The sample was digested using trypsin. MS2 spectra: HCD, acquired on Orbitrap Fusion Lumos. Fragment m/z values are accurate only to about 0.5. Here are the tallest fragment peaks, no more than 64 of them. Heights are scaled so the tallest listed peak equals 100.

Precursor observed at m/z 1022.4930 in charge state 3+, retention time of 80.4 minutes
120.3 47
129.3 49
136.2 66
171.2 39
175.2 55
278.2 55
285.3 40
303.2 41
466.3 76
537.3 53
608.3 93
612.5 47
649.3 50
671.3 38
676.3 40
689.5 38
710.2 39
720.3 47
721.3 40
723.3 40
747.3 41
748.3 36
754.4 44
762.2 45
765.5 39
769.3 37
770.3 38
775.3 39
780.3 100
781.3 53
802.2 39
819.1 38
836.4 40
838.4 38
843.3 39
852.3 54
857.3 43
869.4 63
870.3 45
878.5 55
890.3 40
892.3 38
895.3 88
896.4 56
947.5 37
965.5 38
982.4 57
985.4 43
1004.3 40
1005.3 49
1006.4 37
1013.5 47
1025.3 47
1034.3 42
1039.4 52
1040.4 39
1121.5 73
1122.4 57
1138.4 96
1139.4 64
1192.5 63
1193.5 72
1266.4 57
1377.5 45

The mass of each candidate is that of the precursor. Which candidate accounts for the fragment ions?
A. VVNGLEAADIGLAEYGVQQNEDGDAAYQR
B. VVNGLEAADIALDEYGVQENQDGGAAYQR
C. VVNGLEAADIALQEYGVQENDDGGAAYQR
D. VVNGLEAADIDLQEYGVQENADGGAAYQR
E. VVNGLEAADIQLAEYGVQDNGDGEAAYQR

Which one? A, VVNGLEAADIGLAEYGVQQNEDGDAAYQR.

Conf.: very high
Assigned peaks: 175.2 [y1] | 303.2 [y2] | 466.3 [y3] | 537.3 [y4] | 608.3 [y5] | 723.3 [y6] | 780.3 [y7] | 895.3 [y8] | 1138.4 [y10] | 1266.4 [y11] | 857.3 [y15++] | 1192.5 [y22++] | 754.4 [b8] | 869.4 [b9] | 982.4 [b10] | 1039.4 [b11] | 836.4 [b17++] | 171.2 [a2] | 136.2 [immonium Y] | 781.3 [y7 isotope] | 870.3 [b9 isotope] | 896.4 [y8 isotope] | 1040.4 [b11 isotope] | 1139.4 [y10 isotope]